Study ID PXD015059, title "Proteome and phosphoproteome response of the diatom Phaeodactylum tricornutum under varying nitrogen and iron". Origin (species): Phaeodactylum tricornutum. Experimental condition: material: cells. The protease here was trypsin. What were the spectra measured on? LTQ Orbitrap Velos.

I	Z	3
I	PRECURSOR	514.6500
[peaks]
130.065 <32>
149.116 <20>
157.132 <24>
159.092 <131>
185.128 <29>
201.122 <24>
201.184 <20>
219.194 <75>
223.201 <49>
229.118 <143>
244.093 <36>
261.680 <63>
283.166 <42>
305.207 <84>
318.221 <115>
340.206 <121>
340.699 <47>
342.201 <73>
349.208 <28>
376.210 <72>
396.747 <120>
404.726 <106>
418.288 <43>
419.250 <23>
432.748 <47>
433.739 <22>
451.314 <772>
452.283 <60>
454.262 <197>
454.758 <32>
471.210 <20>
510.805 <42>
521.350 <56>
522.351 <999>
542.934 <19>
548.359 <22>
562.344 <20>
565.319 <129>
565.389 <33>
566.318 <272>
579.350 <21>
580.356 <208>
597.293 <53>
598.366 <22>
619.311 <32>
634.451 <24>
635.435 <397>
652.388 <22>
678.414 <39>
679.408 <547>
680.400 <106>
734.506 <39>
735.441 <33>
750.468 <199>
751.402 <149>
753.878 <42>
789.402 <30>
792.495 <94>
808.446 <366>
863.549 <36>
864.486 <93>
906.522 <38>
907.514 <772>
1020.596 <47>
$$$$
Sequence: [iTRAQ8plex]-GGFLLDLAK[iTRAQ8plex]
Conf.: strong
Monoisotopic mass: 1540.9438 Da
Error: -10.1 ppm
Matched intensity: 61%
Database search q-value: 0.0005
Protein: tRNA (guanine(46)-N(7))-methyltransferase (PHATRDRAFT_14138, B7G3F8)
Location: 43-51
Protein's organism: Phaeodactylum tricornutum
Measured neutral mass: 1540.928 Da
Order not shown by the fragments: G1-G2
Matched peaks:
522.351,y2
451.314,y1
907.514,b6
679.408,b4
635.435,y3
566.318,b3
750.468,y4
229.118,int(LD)
318.221,y3++
792.495,b5
342.201,int(LLD)
261.680,y2++
1020.596,b7
863.549,y5
185.128,int(LA)
157.132,int(LA-CO)
201.122,int(LD-CO)
419.250,b2
562.344,y7++